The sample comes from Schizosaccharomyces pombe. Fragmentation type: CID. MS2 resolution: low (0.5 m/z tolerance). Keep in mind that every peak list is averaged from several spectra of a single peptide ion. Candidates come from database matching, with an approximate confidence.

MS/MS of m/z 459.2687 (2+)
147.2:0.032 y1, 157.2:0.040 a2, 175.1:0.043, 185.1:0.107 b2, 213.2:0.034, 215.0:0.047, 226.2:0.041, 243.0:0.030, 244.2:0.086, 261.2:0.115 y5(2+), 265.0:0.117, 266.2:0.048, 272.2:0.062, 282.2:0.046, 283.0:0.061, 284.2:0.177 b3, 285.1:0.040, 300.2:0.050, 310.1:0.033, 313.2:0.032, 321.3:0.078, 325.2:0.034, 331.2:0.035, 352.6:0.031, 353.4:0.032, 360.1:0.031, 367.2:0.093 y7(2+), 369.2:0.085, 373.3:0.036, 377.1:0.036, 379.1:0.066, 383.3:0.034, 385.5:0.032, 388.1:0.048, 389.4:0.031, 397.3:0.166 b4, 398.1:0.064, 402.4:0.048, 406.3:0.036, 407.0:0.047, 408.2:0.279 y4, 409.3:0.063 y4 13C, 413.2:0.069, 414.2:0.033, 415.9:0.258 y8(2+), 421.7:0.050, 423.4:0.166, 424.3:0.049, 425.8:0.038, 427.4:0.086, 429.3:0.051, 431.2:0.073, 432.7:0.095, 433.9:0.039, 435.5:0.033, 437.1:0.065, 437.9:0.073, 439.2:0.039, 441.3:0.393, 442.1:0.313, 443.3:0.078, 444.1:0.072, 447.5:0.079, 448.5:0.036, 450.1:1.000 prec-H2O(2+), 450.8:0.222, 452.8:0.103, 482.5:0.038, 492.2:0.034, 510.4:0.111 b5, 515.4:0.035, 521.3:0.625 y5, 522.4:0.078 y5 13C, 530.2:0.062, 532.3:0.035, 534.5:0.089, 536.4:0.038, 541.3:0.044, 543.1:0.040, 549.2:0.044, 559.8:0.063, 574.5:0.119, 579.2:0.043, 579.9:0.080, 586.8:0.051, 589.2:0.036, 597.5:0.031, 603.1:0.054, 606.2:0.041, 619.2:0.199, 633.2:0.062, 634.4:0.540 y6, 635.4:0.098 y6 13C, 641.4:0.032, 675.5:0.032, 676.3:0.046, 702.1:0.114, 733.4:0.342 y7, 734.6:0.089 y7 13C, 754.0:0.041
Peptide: SPVILSSSK
Chance of being right: 99%
Other contenders: none found
Molecular formula: C40H72N10O14
Theoretical neutral mass: 916.5229 Da
Bonds covered: 6 of 8
Organism: Schizosaccharomyces pombe